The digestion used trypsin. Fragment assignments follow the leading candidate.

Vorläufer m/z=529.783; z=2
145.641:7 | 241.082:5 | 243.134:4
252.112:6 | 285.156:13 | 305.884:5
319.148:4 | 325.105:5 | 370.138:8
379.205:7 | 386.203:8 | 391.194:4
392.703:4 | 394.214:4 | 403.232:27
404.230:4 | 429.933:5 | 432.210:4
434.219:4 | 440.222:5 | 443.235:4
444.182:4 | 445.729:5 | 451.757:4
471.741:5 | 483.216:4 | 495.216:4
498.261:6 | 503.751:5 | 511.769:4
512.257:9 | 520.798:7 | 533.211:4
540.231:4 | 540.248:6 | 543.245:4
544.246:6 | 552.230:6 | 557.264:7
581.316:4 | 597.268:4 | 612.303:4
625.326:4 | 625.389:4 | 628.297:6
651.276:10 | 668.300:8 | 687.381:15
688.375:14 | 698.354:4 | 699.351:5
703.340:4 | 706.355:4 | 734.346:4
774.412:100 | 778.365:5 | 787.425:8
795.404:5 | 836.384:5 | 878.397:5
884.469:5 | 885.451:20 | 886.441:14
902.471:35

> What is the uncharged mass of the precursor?
Mass (neutral) 1057.551 Da, computed as (m/z − 1.00728) × 2.

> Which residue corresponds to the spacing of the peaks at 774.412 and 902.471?
The gap equals 128.059 and corresponds to glutamine (Q), which has a residue mass of 128.059.

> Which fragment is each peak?
  285.156 b2+
  386.203 y4-NH3+
  403.232 y4+
  687.381 y7+
  774.412 y8+
  884.469 y9-H2O+
  885.451 y9-NH3+
  902.471 y9+

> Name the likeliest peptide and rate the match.
1. [Carbamidomethyl]-VQSGNINAAK (85%)

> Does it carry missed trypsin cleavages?
No site was missed.

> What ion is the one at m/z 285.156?
You are looking at b2+ at m/z 285.156, which corresponds to the first 2 residues (VQ), charge 1+.